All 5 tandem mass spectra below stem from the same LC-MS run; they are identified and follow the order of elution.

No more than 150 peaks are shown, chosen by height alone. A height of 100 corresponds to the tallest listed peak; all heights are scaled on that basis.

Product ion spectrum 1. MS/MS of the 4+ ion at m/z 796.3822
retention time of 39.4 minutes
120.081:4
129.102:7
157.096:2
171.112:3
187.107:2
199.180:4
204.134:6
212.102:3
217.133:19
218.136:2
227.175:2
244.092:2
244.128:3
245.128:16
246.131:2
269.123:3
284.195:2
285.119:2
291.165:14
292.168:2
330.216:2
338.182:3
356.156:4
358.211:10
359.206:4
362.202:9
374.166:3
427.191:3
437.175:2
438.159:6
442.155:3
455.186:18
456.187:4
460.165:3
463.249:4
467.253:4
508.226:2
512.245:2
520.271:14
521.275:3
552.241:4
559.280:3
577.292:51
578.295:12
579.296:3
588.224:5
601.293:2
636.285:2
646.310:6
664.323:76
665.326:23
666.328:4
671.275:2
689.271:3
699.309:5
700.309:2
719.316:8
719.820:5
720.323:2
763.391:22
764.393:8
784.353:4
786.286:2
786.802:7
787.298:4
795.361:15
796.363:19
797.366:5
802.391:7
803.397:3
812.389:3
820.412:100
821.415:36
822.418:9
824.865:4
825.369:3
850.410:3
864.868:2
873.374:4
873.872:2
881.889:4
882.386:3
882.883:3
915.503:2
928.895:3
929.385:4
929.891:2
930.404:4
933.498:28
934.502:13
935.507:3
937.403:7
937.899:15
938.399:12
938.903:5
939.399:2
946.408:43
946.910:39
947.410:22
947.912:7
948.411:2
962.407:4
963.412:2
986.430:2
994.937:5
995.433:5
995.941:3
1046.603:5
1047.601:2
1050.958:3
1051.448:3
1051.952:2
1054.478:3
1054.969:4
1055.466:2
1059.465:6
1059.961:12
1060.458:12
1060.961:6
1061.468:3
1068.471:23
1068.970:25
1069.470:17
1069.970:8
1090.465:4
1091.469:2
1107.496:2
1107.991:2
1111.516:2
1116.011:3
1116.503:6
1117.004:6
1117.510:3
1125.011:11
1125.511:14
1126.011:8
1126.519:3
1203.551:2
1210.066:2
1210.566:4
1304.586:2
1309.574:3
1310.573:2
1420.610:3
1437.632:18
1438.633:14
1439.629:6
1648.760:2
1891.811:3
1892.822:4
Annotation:
204.134 → y2 +GK
291.165 → y3 +S
362.202 → y4 +A
463.249 → y5 +T
520.271 → y6 +G
577.292 → y7 +G
664.323 → y8 +S
763.391 → y9 +V
820.412 → y10 +G
933.498 → y11 +I
467.253 → y11++
244.092 → b3 +AGD
460.165 → b5 +SE
588.224 → b6 +Q
689.271 → b7 +T
1309.574 → b12
1437.632 → b13 +Q
719.316 → b13++
824.865 → b15++ +PN
881.889 → b17++ +GG
1891.811 → b18 +E
946.408 → b18++
994.937 → b19++ +P
1068.471 → b20++ +F
1125.011 → b21++ +L
1210.066 → b23++ +IG
129.102 → y1-H2O
187.107 → y2-NH3
559.280 → y7-H2O
646.310 → y8-H2O
442.155 → b5-H2O
1420.610 → b13-NH3
873.374 → b17-NH3++
937.403 → b18-H2O++
937.899 → b18-NH3++
986.430 → b19-NH3++
1059.465 → b20-H2O++
1059.961 → b20-NH3++
1116.011 → b21-H2O++
1116.503 → b21-NH3++
157.096 → internal GV
171.112 → internal IG
199.180 → internal LI-CO
212.102 → internal PN
217.133 → internal PF-CO
227.175 → internal LI
244.128 → internal GVS
245.128 → internal PF
269.123 → internal PNG
284.195 → internal LIG
358.211 → internal PFL
455.186 → internal PNGGE
508.226 → internal QNHQ
552.241 → internal PNGGEP
120.081 → immonium F
218.136 → internal PF-CO 13C
246.131 → internal PF 13C
292.168 → y3 13C
456.187 → internal PNGGE 13C
521.275 → y6 13C
578.295 → y7 13C
579.296 → y7 13C2
665.326 → y8 13C
666.328 → y8 13C2
719.820 → b13++ 13C
720.323 → b13++ 13C2
764.393 → y9 13C
821.415 → y10 13C
822.418 → y10 13C2
825.369 → b15++ 13C
873.872 → b17-NH3++ 13C
882.386 → b17++ 13C
882.883 → b17++ 13C2
934.502 → y11 13C
935.507 → y11 13C2
938.399 → b18-NH3++ 13C
938.903 → b18-NH3++ 13C2
939.399 → b18-NH3++ 13C3
946.910 → b18++ 13C
947.410 → b18++ 13C2
947.912 → b18++ 13C3
995.433 → b19++ 13C
995.941 → b19++ 13C2
1060.458 → b20-NH3++ 13C
1060.961 → b20-NH3++ 13C2
1061.468 → b20-NH3++ 13C3
1068.970 → b20++ 13C
1069.470 → b20++ 13C2
1069.970 → b20++ 13C3
1117.004 → b21-NH3++ 13C
1117.510 → b21-NH3++ 13C2
1125.511 → b21++ 13C
1126.011 → b21++ 13C2
1126.519 → b21++ 13C3
1210.566 → b23++ 13C
1310.573 → b12 13C
1438.633 → b13 13C
1439.629 → b13 13C2
1892.822 → b18 13C
Rank 1: AGDSEQTLQNHQQPNGGEPFLIGVSGGTASGK at M+1 [0.90]
Molecular formula: C133H209N41O50; Source protein: Uridine-cytidine kinase 2 (UCK2, Q9BZX2); Organism: Homo sapiens

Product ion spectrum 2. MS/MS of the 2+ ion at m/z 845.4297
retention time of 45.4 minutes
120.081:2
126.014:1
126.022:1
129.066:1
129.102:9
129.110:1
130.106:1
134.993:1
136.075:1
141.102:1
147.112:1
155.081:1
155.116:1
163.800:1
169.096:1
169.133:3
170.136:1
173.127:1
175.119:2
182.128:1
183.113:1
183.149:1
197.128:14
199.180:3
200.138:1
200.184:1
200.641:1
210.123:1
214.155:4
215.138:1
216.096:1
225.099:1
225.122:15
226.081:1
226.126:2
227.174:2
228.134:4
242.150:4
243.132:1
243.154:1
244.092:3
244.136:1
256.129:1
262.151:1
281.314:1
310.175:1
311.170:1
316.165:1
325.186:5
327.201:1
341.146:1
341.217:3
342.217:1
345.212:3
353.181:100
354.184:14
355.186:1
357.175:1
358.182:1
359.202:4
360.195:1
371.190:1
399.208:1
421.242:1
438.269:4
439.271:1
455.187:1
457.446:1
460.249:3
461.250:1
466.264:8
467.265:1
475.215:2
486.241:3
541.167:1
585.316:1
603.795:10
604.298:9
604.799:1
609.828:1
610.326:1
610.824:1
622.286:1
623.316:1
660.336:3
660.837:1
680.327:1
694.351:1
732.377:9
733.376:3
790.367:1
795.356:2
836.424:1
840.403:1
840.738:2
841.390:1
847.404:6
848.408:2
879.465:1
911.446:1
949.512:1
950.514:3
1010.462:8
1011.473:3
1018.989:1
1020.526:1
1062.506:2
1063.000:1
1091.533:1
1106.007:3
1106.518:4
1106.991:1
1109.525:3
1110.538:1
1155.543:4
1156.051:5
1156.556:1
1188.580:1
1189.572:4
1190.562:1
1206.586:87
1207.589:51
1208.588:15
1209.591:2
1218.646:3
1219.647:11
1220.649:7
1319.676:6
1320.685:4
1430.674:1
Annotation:
175.119 → y1 +R
262.151 → y2 +S
399.208 → y3 +H
486.241 → y4 +S
585.316 → y5 +V
732.377 → y6 +F
847.404 → y7 +D
1010.462 → y8 +Y
1109.525 → y9 +V
1206.586 → y10 +P
603.795 → y10++
1319.676 → y11 +I
660.336 → y11++
243.132 → b2 +(ac)-TV
371.190 → b3 +Q
1091.533 → y9-H2O
1188.580 → y10-H2O
1189.572 → y10-NH3
225.122 → b2-H2O
353.181 → b3-H2O
466.264 → b4-H2O
215.138 → a2
836.424 → precursor-H2O++
169.133 → internal PV-CO
197.128 → internal PV
200.138 → internal VQ-CO
214.155 → internal QI-CO
225.099 → internal SH
228.134 → internal VQ
242.150 → internal QI
341.217 → internal VQI
438.269 → internal VQIP
475.215 → internal PVYD
622.286 → internal PVYDF
120.081 → immonium F
136.075 → immonium Y
170.136 → internal PV-CO 13C
226.126 → b2-H2O 13C
243.154 → internal QI 13C
342.217 → internal VQI 13C
354.184 → b3-H2O 13C
355.186 → b3-H2O 13C2
439.271 → internal VQIP 13C
467.265 → b4-H2O 13C
604.298 → y10++ 13C
604.799 → y10++ 13C2
660.837 → y11++ 13C
733.376 → y6 13C
848.408 → y7 13C
1011.473 → y8 13C
1110.538 → y9 13C
1207.589 → y10 13C
1208.588 → y10 13C2
1209.591 → y10 13C3
1320.685 → y11 13C
Rank 1: (ac)-TVQIPVYDFVSHSR [0.99]
Molecular formula: C77H116N20O23; Error: -4.4 ppm; Source protein: Uridine-cytidine kinase 2 (UCK2, Q9BZX2); Organism: Homo sapiens

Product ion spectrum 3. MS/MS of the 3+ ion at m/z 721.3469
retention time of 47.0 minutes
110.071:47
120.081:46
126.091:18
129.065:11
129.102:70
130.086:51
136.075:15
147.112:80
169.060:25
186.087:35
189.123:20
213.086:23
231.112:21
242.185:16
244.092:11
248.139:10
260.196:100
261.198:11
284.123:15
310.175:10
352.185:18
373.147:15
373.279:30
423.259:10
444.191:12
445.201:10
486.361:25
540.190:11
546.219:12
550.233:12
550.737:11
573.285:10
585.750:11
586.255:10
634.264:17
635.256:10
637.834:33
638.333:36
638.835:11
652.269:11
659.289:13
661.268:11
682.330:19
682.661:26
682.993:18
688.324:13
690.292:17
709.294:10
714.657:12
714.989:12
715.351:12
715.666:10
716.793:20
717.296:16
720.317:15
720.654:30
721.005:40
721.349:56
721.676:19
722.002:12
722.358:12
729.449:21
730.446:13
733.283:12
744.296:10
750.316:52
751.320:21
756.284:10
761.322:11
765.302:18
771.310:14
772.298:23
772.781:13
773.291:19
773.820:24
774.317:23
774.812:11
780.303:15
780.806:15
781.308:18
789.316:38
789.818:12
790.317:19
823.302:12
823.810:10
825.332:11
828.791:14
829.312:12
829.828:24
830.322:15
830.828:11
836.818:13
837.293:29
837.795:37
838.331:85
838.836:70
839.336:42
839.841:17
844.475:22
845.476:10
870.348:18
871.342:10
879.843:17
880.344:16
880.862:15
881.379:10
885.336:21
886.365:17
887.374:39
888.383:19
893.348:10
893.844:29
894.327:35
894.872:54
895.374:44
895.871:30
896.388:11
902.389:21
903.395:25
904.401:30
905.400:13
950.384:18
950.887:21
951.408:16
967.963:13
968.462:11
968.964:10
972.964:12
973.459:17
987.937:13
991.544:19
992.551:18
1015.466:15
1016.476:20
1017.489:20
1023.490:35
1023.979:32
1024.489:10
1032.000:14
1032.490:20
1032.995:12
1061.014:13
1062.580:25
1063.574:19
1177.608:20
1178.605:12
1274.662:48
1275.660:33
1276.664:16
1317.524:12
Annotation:
147.112 → y1 +K
260.196 → y2 +L
373.279 → y3 +I
486.361 → y4 +L
729.449 → y6 +NE
844.475 → y7 +D
991.544 → y8 +F
1062.580 → y9 +A
1177.608 → y10 +D
1274.662 → y11 +P
637.834 → y11++
967.963 → y16++
1032.000 → y17++ +Q
129.102 → y1-H2O
130.086 → y1-NH3
242.185 → y2-H2O
1023.490 → y17-NH3++
870.348 → b7-H2O
765.302 → b13-H2O++
829.828 → b14-H2O++
886.365 → b15-H2O++
284.123 → internal PDA
546.219 → internal PDAFD
110.071 → immonium H
120.081 → immonium F
261.198 → y2 13C
638.333 → y11++ 13C
638.835 → y11++ 13C2
730.446 → y6 13C
830.322 → b14-H2O++ 13C
830.828 → b14-H2O++ 13C2
845.476 → y7 13C
968.462 → y16++ 13C
968.964 → y16++ 13C2
992.551 → y8 13C
1063.574 → y9 13C
1178.605 → y10 13C
1275.660 → y11 13C
1276.664 → y11 13C2
Rank 1: (ac)-GQFNFDHPDAFDNELILK [0.90]
Molecular formula: C99H140N24O31; Error: +3.3 ppm; Source protein: Uridine-cytidine kinase 2 (UCK2, Q9BZX2); Organism: Homo sapiens

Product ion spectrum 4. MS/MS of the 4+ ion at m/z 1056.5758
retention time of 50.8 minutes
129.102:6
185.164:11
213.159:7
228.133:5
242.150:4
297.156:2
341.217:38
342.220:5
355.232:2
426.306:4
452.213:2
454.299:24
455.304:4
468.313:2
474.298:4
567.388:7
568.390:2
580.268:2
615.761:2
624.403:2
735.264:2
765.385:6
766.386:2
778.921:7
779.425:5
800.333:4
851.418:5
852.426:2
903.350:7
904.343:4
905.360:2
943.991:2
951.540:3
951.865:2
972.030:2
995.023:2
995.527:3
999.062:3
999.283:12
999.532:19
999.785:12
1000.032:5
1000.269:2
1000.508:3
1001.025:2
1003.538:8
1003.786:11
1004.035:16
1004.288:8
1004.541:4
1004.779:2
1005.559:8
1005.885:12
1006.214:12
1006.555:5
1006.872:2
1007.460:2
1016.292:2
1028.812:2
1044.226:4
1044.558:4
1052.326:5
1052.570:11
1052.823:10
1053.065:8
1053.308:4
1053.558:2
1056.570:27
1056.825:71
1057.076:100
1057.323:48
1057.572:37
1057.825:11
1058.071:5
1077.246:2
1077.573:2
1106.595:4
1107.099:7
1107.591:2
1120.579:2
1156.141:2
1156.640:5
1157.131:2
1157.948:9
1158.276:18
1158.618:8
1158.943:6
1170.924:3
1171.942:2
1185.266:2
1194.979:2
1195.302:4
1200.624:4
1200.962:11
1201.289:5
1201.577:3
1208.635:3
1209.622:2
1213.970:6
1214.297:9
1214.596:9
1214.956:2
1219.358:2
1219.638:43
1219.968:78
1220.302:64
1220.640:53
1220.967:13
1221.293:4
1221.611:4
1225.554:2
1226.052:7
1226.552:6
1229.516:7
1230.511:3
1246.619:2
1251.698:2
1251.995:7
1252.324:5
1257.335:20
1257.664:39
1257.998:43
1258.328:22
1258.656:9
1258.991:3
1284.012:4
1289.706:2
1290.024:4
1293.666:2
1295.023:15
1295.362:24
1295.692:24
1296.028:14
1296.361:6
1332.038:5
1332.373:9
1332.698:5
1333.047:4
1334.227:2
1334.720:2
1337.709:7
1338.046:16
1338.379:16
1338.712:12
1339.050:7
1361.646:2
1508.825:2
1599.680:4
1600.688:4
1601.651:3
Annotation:
474.298 → y4
778.921 → y13++
943.991 → y16++ +SQD
1000.508 → y17++ +L
1106.595 → y19++ +VI
1156.141 → y20++ +V
1005.559 → y25+++
1157.948 → y29+++
1200.624 → y30+++ +Q
1219.638 → y31+++ +G
1257.335 → y32+++ +L
1295.023 → y33+++ +L
1337.709 → y34+++ +Q
1003.538 → y34++++
213.159 → b2 +IV
341.217 → b3 +Q
454.299 → b4 +L
567.388 → b5 +L
624.403 → b6 +G
1209.622 → b11
1334.227 → b23++
129.102 → y1-H2O
185.164 → a2
426.306 → a4
1052.326 → precursor-NH3++++
1056.570 → precursor++++
228.133 → internal VQ
242.150 → internal QL
355.232 → internal QLL
342.220 → b3 13C
455.304 → b4 13C
568.390 → b5 13C
779.425 → y13++ 13C
1003.786 → y34++++ 13C
1004.035 → y34++++ 13C2
1004.288 → y34++++ 13C3
1005.885 → y25+++ 13C
1006.214 → y25+++ 13C2
1006.555 → y25+++ 13C3
1052.570 → precursor-NH3++++ 13C
1052.823 → precursor-NH3++++ 13C2
1053.065 → precursor-NH3++++ 13C3
1056.825 → precursor++++ 13C
1057.076 → precursor++++ 13C2
1057.323 → precursor++++ 13C3
1107.099 → y19++ 13C
1107.591 → y19++ 13C2
1158.276 → y29+++ 13C
1158.618 → y29+++ 13C2
1158.943 → y29+++ 13C3
1200.962 → y30+++ 13C
1201.289 → y30+++ 13C2
1219.968 → y31+++ 13C
1220.302 → y31+++ 13C2
1220.640 → y31+++ 13C3
1257.664 → y32+++ 13C
1257.998 → y32+++ 13C2
1258.328 → y32+++ 13C3
1295.362 → y33+++ 13C
1295.692 → y33+++ 13C2
1296.028 → y33+++ 13C3
1334.720 → b23++ 13C
1338.046 → y34+++ 13C
1338.379 → y34+++ 13C2
1338.712 → y34+++ 13C3
Rank 1: IVQLLGQNEVDYRQKQVVILSQDSFYRVLTSEQKAK [0.90]
Molecular formula: C188H308N52O58; Error: -0.2 ppm; Source protein: Uridine-cytidine kinase 2 (UCK2, Q9BZX2); Organism: Homo sapiens

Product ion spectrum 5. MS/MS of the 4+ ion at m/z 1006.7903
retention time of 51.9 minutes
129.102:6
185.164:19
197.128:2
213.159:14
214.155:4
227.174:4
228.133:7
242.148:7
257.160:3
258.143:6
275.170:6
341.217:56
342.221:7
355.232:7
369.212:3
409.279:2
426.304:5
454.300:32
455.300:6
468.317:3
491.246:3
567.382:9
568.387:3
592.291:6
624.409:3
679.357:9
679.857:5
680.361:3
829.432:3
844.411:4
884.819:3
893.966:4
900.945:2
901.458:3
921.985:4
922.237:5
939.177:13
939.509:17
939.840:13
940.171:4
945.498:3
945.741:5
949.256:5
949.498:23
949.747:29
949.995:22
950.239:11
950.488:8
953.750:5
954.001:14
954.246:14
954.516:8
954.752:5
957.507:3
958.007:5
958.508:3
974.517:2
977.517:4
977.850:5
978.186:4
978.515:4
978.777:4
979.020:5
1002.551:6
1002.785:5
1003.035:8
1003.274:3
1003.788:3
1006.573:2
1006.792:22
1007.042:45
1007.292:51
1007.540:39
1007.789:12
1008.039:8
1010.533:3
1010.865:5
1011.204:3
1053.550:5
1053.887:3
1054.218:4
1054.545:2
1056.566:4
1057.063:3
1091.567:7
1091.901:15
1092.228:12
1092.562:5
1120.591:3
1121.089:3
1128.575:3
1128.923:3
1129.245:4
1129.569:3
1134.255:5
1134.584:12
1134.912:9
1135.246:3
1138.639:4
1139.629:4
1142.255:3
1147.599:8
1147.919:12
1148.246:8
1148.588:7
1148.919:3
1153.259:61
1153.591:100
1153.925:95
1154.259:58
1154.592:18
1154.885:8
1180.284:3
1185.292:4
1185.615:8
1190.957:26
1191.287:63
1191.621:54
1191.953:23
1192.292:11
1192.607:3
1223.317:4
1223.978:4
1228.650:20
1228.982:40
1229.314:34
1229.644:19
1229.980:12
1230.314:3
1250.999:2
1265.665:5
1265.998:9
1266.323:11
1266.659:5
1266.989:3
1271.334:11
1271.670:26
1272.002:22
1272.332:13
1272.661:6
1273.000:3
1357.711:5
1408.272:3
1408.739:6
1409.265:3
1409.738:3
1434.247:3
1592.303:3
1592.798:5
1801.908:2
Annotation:
275.170 → y2 +QK
491.246 → y4 +SE
592.291 → y5 +T
1357.711 → y11
679.357 → y11++
844.411 → y14++ +SQD
900.945 → y15++ +L
957.507 → y16++ +I
1056.566 → y18++ +VV
1120.591 → y19++ +Q
884.819 → y22+++ +RQK
1408.272 → y23++ +Y
939.177 → y23+++
977.517 → y24+++ +D
1010.533 → y25+++ +V
1053.550 → y26+++ +E
1091.567 → y27+++ +N
1134.255 → y28+++ +Q
1153.259 → y29+++ +G
1190.957 → y30+++ +L
1228.650 → y31+++ +L
1271.334 → y32+++ +Q
953.750 → y32++++
978.515 → y33++++ +V
213.159 → b2 +IV
341.217 → b3 +Q
454.300 → b4 +L
567.382 → b5 +L
624.409 → b6 +G
129.102 → y1-H2O
257.160 → y2-H2O
258.143 → y2-NH3
1192.607 → b11-NH3
185.164 → a2
426.304 → a4
1006.792 → precursor++++
214.155 → internal QL-CO
227.174 → internal LL
228.133 → internal VQ
242.148 → internal QL
355.232 → internal QLL
342.221 → b3 13C
455.300 → b4 13C
568.387 → b5 13C
679.857 → y11++ 13C
680.361 → y11++ 13C2
939.509 → y23+++ 13C
939.840 → y23+++ 13C2
940.171 → y23+++ 13C3
954.001 → y32++++ 13C
954.246 → y32++++ 13C2
958.007 → y16++ 13C
958.508 → y16++ 13C2
977.850 → y24+++ 13C
978.186 → y24+++ 13C2
1007.042 → precursor++++ 13C
1007.292 → precursor++++ 13C2
1007.540 → precursor++++ 13C3
1010.865 → y25+++ 13C
1011.204 → y25+++ 13C2
1053.887 → y26+++ 13C
1054.218 → y26+++ 13C2
1054.545 → y26+++ 13C3
1057.063 → y18++ 13C
1091.901 → y27+++ 13C
1092.228 → y27+++ 13C2
1092.562 → y27+++ 13C3
1121.089 → y19++ 13C
1134.584 → y28+++ 13C
1134.912 → y28+++ 13C2
1135.246 → y28+++ 13C3
1153.591 → y29+++ 13C
1153.925 → y29+++ 13C2
1154.259 → y29+++ 13C3
1191.287 → y30+++ 13C
1191.621 → y30+++ 13C2
1191.953 → y30+++ 13C3
1228.982 → y31+++ 13C
1229.314 → y31+++ 13C2
1229.644 → y31+++ 13C3
1271.670 → y32+++ 13C
1272.002 → y32+++ 13C2
1272.332 → y32+++ 13C3
Rank 1: IVQLLGQNEVDYRQKQVVILSQDSFYRVLTSEQK [0.99]
Molecular formula: C179H291N49O56; Error: -2.7 ppm; Source protein: Uridine-cytidine kinase 2 (UCK2, Q9BZX2); Organism: Homo sapiens

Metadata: This one is from Homo sapiens. Peptides were produced with trypsin as the protease. Fragmentation method: HCD.